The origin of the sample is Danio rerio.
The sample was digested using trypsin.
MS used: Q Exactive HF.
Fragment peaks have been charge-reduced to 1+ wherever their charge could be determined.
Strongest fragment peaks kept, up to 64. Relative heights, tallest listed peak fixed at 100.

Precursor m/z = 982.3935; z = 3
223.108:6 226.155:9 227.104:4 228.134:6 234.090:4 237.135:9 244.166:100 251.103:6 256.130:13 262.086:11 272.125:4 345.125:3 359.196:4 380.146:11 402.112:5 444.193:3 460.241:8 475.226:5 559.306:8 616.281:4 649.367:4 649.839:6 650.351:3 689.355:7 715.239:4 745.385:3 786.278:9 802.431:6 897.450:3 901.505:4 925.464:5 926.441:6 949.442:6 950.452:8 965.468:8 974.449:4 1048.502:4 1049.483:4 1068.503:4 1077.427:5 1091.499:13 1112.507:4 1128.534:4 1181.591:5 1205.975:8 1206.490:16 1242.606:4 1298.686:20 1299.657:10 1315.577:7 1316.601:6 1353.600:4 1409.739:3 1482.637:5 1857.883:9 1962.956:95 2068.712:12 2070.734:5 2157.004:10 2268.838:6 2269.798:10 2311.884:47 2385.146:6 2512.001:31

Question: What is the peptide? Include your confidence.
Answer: ATTC(cam)TVC(cam)EENC(cam)HEFDC(cam)WWVTDPK (99%)

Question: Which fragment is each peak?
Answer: 244.17 is y2 | 359.20 is y3 | 460.24 is y4 | 559.31 is y5 | 745.39 is y6 | 1091.50 is y8 | 1353.60 is y10 | 1482.64 is y11 | 2311.88 is y17 | 1205.98 is y18^2 | 2512.00 is y19 | 226.16 is y2-H2O | 256.13 is b3-H2O | 616.28 is b6-H2O

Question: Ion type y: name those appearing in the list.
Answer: y2, y3, y4, y5, y6, y8, y10, y11, y17, y18 and y19.

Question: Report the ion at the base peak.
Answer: Peak m/z 244.166 -> y2: the last 2 residues (PK), charge 1+.

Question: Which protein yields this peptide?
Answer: Uncharacterized protein isoform X1 (zgc:66473, A0AC58FXM5), residues 355 to 377 (not unique: other genes encoding it, 1).